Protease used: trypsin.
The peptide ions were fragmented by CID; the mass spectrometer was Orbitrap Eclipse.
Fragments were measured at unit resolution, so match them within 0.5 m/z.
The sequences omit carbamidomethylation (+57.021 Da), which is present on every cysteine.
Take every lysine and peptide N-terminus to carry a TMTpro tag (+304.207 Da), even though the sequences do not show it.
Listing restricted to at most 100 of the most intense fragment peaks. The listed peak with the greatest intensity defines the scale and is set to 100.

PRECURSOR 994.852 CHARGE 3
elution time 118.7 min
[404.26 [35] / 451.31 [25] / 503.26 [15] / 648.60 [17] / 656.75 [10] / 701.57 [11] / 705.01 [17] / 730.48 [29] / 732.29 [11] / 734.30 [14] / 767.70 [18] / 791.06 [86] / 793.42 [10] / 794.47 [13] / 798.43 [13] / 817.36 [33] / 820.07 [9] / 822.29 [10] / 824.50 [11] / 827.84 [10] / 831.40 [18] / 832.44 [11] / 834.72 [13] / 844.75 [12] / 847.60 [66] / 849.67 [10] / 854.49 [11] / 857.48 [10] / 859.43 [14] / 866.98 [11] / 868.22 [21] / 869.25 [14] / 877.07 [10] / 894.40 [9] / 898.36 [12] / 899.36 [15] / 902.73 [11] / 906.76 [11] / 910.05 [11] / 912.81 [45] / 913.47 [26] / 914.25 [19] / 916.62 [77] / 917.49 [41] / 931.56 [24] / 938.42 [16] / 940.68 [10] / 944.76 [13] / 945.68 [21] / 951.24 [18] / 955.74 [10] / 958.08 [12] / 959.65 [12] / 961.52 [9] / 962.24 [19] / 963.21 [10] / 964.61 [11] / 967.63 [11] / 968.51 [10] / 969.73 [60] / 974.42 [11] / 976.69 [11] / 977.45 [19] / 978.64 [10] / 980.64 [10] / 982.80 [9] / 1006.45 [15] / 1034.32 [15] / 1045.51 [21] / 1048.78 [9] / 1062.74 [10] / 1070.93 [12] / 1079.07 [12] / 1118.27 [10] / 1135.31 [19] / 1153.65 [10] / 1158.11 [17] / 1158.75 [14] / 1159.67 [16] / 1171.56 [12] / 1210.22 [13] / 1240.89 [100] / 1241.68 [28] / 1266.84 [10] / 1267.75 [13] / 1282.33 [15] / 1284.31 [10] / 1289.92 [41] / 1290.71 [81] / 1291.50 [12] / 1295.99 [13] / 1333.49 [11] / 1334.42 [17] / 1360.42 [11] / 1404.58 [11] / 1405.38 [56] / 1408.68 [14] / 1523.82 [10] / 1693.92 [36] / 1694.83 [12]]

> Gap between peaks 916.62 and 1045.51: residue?
Difference 128.89, in line with glutamate (E) (residue mass 129.04).

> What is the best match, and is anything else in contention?
1) TFDSLIQDALDGLMLEGENIVSAAR (99%)

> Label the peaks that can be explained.
- 404.26: y4
- 503.26: y5
- 730.48: y7
- 791.06: b12++
- 844.75: y16++
- 847.60: b13++
- 859.43: y8
- 912.81: b14++
- 916.62: y9
- 917.49: y9 iso1
- 969.73: b15++
- 1034.32: b16++
- 1045.51: y10
- 1062.74: b17++
- 1118.27: b18-H2O++
- 1158.11: y22++
- 1240.89: b20++
- 1267.75: a9
- 1360.42: b23-H2O++
- 1523.82: b11
- 1693.92: b13
- 1694.83: b13 iso1

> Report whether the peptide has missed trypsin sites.
Zero.

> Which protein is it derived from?
Exocyst complex component 7 (EXOC7, Q9UPT5), residues 394 to 418.